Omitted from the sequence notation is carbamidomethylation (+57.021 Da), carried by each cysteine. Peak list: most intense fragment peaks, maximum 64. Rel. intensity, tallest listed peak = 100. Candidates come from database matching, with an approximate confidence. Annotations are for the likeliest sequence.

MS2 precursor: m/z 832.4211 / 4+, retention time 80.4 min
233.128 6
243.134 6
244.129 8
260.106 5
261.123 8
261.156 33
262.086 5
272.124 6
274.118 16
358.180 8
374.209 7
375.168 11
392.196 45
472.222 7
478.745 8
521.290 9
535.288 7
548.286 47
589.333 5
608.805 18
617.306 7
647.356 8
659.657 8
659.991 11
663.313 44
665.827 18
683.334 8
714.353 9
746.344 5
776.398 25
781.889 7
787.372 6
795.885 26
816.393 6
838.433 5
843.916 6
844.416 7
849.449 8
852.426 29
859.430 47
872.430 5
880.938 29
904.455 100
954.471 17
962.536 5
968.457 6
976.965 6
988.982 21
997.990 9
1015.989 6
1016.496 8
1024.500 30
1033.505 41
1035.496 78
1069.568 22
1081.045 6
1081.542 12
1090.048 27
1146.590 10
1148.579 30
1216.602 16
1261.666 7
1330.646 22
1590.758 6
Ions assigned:
mz,ion
904.455,y9
1035.496,y10
548.286,y5
859.430,b7
392.196,y3
663.313,y6
1033.505,b18++
261.156,y2
1024.500,b18-H2O++
1148.579,y11
880.938,b15++
852.426,b14++
1090.048,b19++
795.885,b13++
776.398,y7
1330.646,b11
1069.568,b9
988.982,b17-H2O++
665.827,b11++
608.805,b10++
954.471,b16++
1216.602,b10
1081.542,b19-NH3++
375.168,y3-NH3
1146.590,b20++
997.990,b17++
714.353,b12++
244.129,y2-NH3
261.123,int. PY
478.745,b8++
647.356,b5
358.180,int. PLM[Oxidation]
472.222,int. PLM[Oxidation]N
844.416,b14-NH3++ 13C
535.288,b9++
1261.666,y12
374.209,int. PYL
1081.045,b19-H2O++
243.134,b2
1590.758,b13
272.124,int. DGV
787.372,b13-NH3++
816.393,y8-NH3
233.128,int. PY-CO
843.916,b14-NH3++
260.106,int. MAG
872.430,b15-NH3++
262.086,int. M[Oxidation]N
Match: IETRFPDPLM[Oxidation]NPYLGFSALLMAGLDGVMNK
Est. probability: 0.99
Bonds covered: 22 of 29
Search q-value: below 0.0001
Protein: Glutamine synthetase (glnA1, Q0K990)
Protein positions: 359-388
Protein's organism: Cupriavidus necator
Order not shown by the fragments: I1-E2, T3-F5, P6-D7, A22-G23, G26-V27, N29-K30

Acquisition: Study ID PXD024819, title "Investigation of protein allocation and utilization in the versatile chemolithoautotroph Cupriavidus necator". Derived from Cupriavidus necator H16. Bead-beating lysis in urea/TEAB, DTT reduction, chloroacetamide alkylation, Lys-C and trypsin digestion, SPE cleanup; nanoLC C18 (50 cm) 90 min gradient on Q Exactive HF, data-dependent top-8 acquisition, label-free. Recorded for this sample: strain: H16 (DSM 428); genome: GCA_000009285.2; material: whole cells; setting: chemostat steady state; medium: minimal medium, ammonium limitation (fructose carbon source); dilution rate: 0.20 per hour. Digestion was done with trypsin. Fragmentation by HCD; spectra measured on Q Exactive HF.